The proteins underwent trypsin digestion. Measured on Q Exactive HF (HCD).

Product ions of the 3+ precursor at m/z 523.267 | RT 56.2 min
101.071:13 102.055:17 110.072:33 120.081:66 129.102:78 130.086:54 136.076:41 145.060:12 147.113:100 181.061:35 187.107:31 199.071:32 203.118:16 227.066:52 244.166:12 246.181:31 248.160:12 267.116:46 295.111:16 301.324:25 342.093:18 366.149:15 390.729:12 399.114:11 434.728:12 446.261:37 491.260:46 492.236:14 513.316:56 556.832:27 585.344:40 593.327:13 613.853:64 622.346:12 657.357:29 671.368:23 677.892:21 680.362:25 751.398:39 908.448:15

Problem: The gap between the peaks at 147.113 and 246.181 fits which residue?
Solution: The residue mass of valine (V) is 99.068, which matches the gap of 99.068.

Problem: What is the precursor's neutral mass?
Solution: (m/z − 1.00728) × 3 = 1566.779 Da.

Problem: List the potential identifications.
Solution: [Gln->pyro-Glu]-QDDGGSPIRHYLVK
Confidence in the match: 0.99

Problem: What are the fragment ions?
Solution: y1 at 147.113 | y1-H2O at 129.102 | y11(2+) at 613.853 | y8(2+) at 513.316 | y1-NH3 at 130.086 | b2 at 227.066 | Imm-Y at 136.076 | y10(2+) at 585.344 | Imm-H at 110.072 | a2 at 199.071 | y2 at 246.181 | y9(2+) at 556.832 | y12(2+) at 671.368 | b3 at 342.093 | Imm-Q at 101.071 | GS internal at 145.060 | b4 at 399.114

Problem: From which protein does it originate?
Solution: Neural cell adhesion molecule 1 (Ncam1, P13595), residues 625 to 638 (other genes whose proteins hold it: 1).